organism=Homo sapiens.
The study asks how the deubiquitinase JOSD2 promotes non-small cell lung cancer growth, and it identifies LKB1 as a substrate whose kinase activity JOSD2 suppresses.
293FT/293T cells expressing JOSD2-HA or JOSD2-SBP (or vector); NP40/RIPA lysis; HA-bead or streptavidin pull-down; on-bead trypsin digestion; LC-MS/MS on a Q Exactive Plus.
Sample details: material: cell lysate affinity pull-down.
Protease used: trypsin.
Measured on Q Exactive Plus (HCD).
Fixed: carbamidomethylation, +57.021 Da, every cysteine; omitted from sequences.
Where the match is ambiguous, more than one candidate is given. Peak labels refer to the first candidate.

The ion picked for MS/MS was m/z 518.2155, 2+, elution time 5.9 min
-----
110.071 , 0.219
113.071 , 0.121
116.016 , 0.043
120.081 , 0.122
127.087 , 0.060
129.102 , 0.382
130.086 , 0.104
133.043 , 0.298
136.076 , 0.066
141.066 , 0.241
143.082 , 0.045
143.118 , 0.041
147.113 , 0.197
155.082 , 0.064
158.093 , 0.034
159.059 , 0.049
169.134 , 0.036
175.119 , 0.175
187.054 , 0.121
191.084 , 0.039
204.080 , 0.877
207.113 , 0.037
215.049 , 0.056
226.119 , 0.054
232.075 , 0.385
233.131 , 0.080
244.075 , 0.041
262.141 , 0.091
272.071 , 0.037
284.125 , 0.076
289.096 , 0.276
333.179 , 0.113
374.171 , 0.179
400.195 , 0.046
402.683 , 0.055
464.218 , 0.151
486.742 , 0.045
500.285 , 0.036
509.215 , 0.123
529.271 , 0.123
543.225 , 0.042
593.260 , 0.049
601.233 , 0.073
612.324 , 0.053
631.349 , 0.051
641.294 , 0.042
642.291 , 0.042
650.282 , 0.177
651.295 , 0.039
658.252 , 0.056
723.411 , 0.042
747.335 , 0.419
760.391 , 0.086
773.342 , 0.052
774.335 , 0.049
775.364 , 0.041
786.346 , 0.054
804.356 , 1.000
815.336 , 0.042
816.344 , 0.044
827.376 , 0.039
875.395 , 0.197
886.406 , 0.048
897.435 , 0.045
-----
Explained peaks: 147.113 -> y1 +K, 262.141 -> y2 +D, 333.179 -> y3 +A, 464.218 -> y4 +M, 593.260 -> y5 +E, 650.282 -> y6 +G, 747.335 -> y7 +P, 374.171 -> y7 2+, 804.356 -> y8 +G, 402.683 -> y8 2+, 875.395 -> y9 +A, 232.075 -> b2 +CA, 289.096 -> b3 +G, 129.102 -> y1-H2O, 130.086 -> y1-NH3, 786.346 -> y8-H2O, 133.043 -> a1, 204.080 -> a2, 509.215 -> precursor-H2O 2+, 127.087 -> int GP-CO, 155.082 -> int GP, 226.119 -> int AGP, 284.125 -> int PGE, 601.233 -> int PGEMAD
Potential peptides:
#1 CAGPGEMADK | 99%
Modified residues: only the fixed ones; Molecular formula: C40H66N12O16S2; Calculated mass: 1034.4161 Da; Precursor mass error: +0.3 ppm; Bonds covered: 9 of 9; Organism: Homo sapiens